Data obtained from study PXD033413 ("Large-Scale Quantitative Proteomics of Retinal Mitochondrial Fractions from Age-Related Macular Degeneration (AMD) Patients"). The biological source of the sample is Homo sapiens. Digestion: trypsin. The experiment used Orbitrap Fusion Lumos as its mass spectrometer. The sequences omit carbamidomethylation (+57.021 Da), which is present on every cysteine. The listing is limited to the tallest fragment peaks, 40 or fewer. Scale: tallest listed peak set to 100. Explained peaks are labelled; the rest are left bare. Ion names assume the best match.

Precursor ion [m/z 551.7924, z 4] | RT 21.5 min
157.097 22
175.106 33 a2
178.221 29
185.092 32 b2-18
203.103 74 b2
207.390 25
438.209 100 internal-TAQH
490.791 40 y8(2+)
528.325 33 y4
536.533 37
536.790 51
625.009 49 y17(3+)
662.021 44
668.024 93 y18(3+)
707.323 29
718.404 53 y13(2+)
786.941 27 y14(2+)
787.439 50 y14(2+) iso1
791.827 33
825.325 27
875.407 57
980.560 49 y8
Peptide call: TTETAQHAQGAKPQVQPQKR
Match probability: 0.90
PTMs: none; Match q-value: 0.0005; Taxon: Homo sapiens; Precursor neutral mass: 2203.140 Da; Specificity: one end was not made by the enzyme